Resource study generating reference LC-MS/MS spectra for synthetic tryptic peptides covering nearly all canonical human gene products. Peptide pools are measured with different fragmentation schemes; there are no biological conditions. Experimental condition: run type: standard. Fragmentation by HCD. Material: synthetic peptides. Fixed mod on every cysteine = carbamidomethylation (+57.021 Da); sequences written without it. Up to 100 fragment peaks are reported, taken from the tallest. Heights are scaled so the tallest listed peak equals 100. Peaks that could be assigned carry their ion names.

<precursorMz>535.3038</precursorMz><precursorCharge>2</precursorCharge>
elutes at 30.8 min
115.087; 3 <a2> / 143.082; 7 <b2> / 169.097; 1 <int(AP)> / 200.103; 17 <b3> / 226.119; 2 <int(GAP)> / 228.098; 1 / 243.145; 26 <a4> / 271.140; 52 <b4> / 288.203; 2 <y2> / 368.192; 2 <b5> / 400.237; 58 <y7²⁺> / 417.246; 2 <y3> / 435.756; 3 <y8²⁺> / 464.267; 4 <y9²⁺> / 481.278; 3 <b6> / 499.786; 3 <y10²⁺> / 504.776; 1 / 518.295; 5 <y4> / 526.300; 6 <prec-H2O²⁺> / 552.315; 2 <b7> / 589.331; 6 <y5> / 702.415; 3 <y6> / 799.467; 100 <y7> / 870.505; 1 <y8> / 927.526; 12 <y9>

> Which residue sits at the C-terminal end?
Arginine, i.e. R.

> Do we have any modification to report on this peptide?
No, none to report.

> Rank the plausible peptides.
AAGAPLATELR - 99%